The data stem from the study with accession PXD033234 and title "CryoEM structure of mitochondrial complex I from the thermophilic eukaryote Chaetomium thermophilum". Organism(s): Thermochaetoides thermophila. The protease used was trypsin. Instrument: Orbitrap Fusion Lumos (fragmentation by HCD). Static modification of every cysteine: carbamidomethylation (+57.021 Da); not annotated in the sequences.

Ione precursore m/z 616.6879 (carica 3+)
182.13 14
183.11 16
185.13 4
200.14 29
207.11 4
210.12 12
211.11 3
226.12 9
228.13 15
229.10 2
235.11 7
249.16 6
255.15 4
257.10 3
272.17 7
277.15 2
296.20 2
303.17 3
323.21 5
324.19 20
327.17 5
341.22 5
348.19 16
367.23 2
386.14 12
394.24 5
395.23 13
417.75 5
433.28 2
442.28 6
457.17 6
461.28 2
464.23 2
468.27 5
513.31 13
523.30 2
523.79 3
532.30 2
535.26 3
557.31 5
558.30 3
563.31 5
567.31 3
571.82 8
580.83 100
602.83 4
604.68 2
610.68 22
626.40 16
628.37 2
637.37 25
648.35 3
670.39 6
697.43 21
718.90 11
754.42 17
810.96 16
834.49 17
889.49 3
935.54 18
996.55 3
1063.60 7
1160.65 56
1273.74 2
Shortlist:
- QVLAYLPQTHAIAGIPR (0.99)
Modified residues: none
Calculated monoisotopic mass: 1847.0418 Da
Matched intensity: 89%
Bonds covered: 13 of 16
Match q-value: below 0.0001
Protein match: ER membrane protein complex subunit 1 (CTHT_0014680, G0S1S9)
Location: 1426-1442
Precursor neutral mass: 1847.042 Da
Matched peaks:
182.13 14 "?"
183.11 16 "?"
185.13 4 "int(LA)"
200.14 29 "a2"
207.11 4 "int(AY-CO)"
210.12 12 "b2-H2O"
211.11 3 "b2-NH3"
226.12 9 "int(PQ)"
228.13 15 "b2"
229.10 2 "?"
235.11 7 "int(AY)"
249.16 6 "int(YL-CO)"
255.15 4 "y2-NH3"
257.10 3 "?"
272.17 7 "y2"
277.15 2 "int(YL)"
296.20 2 "?"
303.17 3 "?"
323.21 5 "b3-H2O"
324.19 20 "b3-NH3"
327.17 5 "int(PQT)"
341.22 5 "b3"
348.19 16 "int(LAY)"
367.23 2 "?"
386.14 12 "?"
394.24 5 "b4-H2O"
395.23 13 "b4-NH3"
417.75 5 "y8²⁺"
433.28 2 "?"
442.28 6 "y4"
457.17 6 "?"
461.28 2 "int(LAYL)"
464.23 2 "int(PQTH)"
468.27 5 "y9²⁺"
513.31 13 "y5"
523.30 2 "y10-H2O²⁺"
523.79 3 "y10-NH3²⁺"
532.30 2 "y10²⁺"
535.26 3 "int(PQTHA)"
557.31 5 "b5-H2O"
558.30 3 "b5-NH3"
563.31 5 "?"
567.31 3 "b10-H2O²⁺"
571.82 8 "y11-H2O²⁺"
580.83 100 "y11²⁺"
602.83 4 "b11-H2O²⁺"
604.68 2 "?"
610.68 22 "precursor-H2O³⁺"
626.40 16 "y6"
628.37 2 "y12-H2O²⁺"
637.37 25 "y12²⁺"
648.35 3 "int(PQTHAI)"
670.39 6 "b6-H2O"
697.43 21 "y7"
718.90 11 "y13²⁺"
754.42 17 "y14²⁺"
810.96 16 "y15²⁺"
834.49 17 "y8"
889.49 3 "?"
935.54 18 "y9"
996.55 3 "b9-H2O"
1063.60 7 "y10"
1160.65 56 "y11"
1273.74 2 "y12"